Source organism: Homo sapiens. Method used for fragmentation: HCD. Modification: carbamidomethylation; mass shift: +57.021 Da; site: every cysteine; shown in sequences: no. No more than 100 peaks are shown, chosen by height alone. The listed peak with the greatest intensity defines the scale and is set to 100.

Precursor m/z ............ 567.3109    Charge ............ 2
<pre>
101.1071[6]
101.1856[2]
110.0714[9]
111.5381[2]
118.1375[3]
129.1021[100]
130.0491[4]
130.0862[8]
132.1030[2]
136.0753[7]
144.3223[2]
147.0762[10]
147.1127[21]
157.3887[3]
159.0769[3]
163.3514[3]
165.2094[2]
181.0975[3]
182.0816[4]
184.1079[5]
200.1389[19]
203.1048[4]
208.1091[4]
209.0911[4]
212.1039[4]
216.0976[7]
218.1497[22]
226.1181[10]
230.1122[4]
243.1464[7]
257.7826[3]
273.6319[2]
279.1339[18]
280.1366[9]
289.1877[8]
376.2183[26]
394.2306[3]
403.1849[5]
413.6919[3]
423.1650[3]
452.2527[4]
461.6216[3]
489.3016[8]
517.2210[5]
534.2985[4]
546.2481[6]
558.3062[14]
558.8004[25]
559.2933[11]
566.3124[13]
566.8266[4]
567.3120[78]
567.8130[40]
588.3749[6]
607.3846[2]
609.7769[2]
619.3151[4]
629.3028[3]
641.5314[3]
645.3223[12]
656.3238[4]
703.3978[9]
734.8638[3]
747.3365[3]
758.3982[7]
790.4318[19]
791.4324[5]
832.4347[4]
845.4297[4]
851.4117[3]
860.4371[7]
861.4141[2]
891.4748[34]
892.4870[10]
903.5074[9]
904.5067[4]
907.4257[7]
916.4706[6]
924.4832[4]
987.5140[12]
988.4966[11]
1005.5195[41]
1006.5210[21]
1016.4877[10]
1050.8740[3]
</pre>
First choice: KNTSDVISAAK (confidence 0.99)
Intensity explained: 72% | Neutral mass: 1132.607 Da | Residues the ladder does not order: none
Peaks accounted for:
y1	147.1127
y2	218.1497
y3	289.1877
y4	376.2183
y5	489.3016
y6	588.3749
y7	703.3978
y8	790.4318
y9	891.4748
y10	1005.5195
b2	243.1464
b5	546.2481
b5++	273.6319
b6	645.3223
b7	758.3982
b8	845.4297
b9	916.4706
b10	987.5140
y1-H2O	129.1021
y1-NH3	130.0862
y2-H2O	200.1389
y10-NH3	988.4966
b2-NH3	226.1181
a1	101.1071
prec-H2O++	558.3062
prec-NH3++	558.8004
prec++	567.3120
internal SA	159.0769
internal SAA-H2O	212.1039
internal NT	216.0976
internal SAA	230.1122
internal TSDV	403.1849
prec++ isotope	567.8130
y8 isotope	791.4324
y10 isotope	1006.5210